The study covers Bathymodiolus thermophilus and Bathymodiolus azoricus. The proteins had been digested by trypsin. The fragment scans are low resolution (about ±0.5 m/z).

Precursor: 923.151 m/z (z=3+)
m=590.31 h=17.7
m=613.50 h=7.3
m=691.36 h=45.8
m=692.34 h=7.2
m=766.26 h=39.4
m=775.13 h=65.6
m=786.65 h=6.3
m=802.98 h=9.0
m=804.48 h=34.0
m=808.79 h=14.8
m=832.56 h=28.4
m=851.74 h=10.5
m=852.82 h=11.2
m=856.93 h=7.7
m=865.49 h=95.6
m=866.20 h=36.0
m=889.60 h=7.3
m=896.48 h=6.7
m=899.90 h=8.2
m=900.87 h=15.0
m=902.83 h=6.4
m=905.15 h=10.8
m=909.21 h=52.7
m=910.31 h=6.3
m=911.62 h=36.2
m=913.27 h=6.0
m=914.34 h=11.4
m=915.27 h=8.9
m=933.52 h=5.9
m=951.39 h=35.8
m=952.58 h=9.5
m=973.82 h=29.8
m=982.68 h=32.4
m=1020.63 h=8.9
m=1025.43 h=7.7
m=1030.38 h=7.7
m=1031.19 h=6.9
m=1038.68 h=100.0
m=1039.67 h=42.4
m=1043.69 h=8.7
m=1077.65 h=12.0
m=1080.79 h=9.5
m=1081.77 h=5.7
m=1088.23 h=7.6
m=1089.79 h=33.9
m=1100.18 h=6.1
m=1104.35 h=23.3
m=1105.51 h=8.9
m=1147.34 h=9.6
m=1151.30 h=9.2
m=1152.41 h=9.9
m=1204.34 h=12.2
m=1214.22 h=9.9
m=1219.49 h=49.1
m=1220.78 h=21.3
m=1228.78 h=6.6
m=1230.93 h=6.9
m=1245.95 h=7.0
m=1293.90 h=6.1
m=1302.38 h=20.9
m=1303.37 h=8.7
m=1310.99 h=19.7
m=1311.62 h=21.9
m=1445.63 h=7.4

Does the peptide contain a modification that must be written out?
None to report.

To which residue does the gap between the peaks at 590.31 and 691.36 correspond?
A gap of 101.05 fits threonine (T), residue mass 101.05.

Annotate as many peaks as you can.
590.31 y5; 691.36 y6; 692.34 y6 13C; 775.13 y14²⁺; 804.48 y7; 808.79 b14²⁺; 832.56 y15²⁺; 852.82 y22³⁺; 865.49 b15²⁺; 909.21 b16²⁺; 933.52 y8-H2O; 951.39 y8; 952.58 y8 13C; 982.68 b17²⁺; 1020.63 y9-H2O; 1038.68 y9; 1039.67 y9 13C; 1043.69 y18²⁺; 1080.79 b19-H2O²⁺; 1089.79 b19²⁺; 1100.18 y19²⁺; 1147.34 b20²⁺; 1204.34 b21²⁺; 1214.22 y21²⁺; 1219.49 b10; 1302.38 b23-H2O²⁺; 1311.62 b23²⁺; 1445.63 b12

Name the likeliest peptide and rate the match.
1. LVQDLLHVWDPEGNLSFLTDNTIK 0.99

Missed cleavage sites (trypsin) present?
None present.

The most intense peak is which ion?
The peak at m/z 1038.68 is y9: the last 9 residues (SFLTDNTIK), charge 1+.

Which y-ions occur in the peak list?
y5, y6, y7, y8, y9, y14, y15, y18, y19, y21 and y22.